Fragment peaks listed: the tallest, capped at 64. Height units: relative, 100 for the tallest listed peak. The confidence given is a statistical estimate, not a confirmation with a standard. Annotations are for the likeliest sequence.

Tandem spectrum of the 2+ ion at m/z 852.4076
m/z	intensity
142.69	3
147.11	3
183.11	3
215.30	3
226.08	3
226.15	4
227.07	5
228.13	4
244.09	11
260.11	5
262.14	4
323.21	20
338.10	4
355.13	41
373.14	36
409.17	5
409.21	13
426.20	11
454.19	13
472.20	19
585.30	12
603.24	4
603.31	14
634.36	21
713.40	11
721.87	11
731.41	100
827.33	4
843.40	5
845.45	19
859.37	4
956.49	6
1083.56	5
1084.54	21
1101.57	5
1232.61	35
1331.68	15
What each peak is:
147.11	y1+
226.15	PK internal
227.07	b2-H2O+
228.13	QV internal
244.09	DQ internal
260.11	MQ internal
262.14	y2+
323.21	PPK internal
355.13	b3-H2O+
373.14	b3+
409.21	y3+
454.19	b4-H2O+
472.20	b4+
585.30	PPKFD internal
603.24	b5+
634.36	y5+
713.40	y6-H2O+
721.87	y12-NH3++
731.41	y6+
843.40	prec-H2O++
845.45	y7+
859.37	b7+
956.49	y8-NH3+
1083.56	y9-H2O+
1084.54	y9-NH3+
1101.57	y9+
1232.61	y10+
1331.68	y11+
Interpretation: EDQVMQQNPPKFDK
Reliability: confident
Competing matches: none
Modified residues: none; Molecular formula: C73H114N20O25S; Precursor error: +1.3 ppm; Cleavages seen: 9 of 13; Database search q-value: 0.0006; Order not shown by the fragments: E1-Q3, P10-K11

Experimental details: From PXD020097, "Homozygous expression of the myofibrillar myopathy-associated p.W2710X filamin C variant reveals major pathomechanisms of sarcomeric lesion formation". The biological material was derived from Mus musculus. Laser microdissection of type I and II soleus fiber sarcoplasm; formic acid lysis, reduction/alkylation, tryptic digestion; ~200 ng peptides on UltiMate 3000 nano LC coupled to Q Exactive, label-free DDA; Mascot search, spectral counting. Sample details: material: soleus muscle fiber sarcoplasm, laser-microdissected; extract: tryptic digest. The digest was prepared with trypsin. The instrument used was Q Exactive.